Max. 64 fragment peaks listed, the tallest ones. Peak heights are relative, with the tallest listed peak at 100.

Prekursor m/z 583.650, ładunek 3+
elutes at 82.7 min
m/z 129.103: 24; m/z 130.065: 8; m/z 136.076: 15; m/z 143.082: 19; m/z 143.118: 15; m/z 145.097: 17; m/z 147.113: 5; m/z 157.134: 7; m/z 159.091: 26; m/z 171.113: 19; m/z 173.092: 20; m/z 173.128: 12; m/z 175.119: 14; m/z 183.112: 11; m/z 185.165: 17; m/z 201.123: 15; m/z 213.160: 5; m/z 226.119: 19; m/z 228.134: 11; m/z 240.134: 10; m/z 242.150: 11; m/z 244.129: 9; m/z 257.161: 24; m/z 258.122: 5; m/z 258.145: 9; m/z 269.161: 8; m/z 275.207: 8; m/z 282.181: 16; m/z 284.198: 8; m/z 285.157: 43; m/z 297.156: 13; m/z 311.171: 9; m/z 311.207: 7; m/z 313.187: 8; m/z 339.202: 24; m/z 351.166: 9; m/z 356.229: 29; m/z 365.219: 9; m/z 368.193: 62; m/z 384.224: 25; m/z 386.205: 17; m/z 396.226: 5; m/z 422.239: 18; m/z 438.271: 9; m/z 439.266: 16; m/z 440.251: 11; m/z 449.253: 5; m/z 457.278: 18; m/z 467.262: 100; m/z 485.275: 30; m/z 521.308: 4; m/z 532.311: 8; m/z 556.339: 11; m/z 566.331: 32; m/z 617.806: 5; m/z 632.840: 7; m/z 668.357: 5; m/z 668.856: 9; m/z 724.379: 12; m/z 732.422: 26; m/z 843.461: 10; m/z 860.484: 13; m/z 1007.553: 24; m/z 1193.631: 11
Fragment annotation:
129.103: y1-H2O
143.082: b2
147.113: y1
159.091: imm. W
226.119: b3-H2O
242.150: int. AVA
244.129: b3
258.145: y5-NH3(2+)
275.207: y2
297.156: b4-H2O
313.187: int. AVAA
386.205: int. DAAK
396.226: b5-H2O
457.278: a6
467.262: b6-H2O
485.275: b6
532.311: y5
632.840: y11(2+)
668.357: y12(2+)
724.379: b8-H2O
732.422: y7
843.461: y8-NH3
860.484: y8
1007.553: y9
1193.631: y10
Top candidate: AATAVAAWFQSLDAAKK [secure]
Explained intensity: 42% | Bonds covered: 11 of 16 | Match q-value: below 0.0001 | Organism: Myxococcus xanthus | Measured neutral mass: 1747.928 Da

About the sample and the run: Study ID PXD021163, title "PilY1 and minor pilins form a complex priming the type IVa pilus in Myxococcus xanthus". Species sampled: Myxococcus xanthus DK 1622. Sample details: strain: DK1622 derivative. enzyme=trypsin. The peptides were measured on Q Exactive.